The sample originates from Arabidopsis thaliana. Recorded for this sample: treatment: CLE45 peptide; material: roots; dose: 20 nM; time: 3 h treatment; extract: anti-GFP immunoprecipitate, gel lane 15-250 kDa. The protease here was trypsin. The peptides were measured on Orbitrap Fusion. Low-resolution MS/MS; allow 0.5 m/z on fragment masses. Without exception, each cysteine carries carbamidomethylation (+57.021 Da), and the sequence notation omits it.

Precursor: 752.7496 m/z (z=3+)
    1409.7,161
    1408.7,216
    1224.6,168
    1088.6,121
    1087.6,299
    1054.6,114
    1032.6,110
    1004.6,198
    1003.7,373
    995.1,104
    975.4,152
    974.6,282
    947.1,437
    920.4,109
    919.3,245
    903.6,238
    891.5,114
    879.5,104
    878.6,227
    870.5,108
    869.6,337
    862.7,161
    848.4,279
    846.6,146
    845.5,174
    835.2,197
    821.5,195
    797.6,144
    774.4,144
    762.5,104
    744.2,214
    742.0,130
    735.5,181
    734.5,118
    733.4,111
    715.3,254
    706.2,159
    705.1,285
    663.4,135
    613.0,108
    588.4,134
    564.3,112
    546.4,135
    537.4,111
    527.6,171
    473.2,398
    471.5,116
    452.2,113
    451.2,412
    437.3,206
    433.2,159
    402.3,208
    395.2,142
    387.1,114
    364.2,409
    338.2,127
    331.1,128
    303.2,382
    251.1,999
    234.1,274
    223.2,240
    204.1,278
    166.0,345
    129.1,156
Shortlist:
- IHLSLVANPSHLEAADSVVVGK [99%]
Monoisotopic mass: 2255.2274 Da
Share of listed intensity explained: 70%
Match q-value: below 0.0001
Stretches of unproven order: A15-D16, G21-K22
Assignments: 251.1 b2 | 947.1 y19^2+ | 451.2 b4 | 364.2 b3 | 473.2 b9^2+ | 303.2 y3 | 1003.7 y20^2+ | 869.6 b17-18^2+ | 1087.6 y11 | 705.1 y14^2+ | 974.6 y10 | 848.4 b8 | 204.1 y2 | 715.3 y21^3+ | 223.2 a2 | 903.6 y18^2+ | 878.6 b17^2+ | 1408.7 y14 | 402.3 y4 | 835.2 b16^2+ | 845.5 y9 | 1224.6 y12 | 1409.7 y14 M+1 | 433.2 b4-18 | 129.1 y1-18 | 975.4 y10 M+1 | 774.4 y8 | 797.6 y16^2+ | 663.4 b6 | 546.4 b5-18 | 588.4 y6 | 742.0 b14^2+ | 1088.6 y11 M+1 | 734.5 b7 | 471.5 b13^3+ | 452.2 b4 M+1 | 564.3 b5 | 1032.6 b10 | 613.0 y12^2+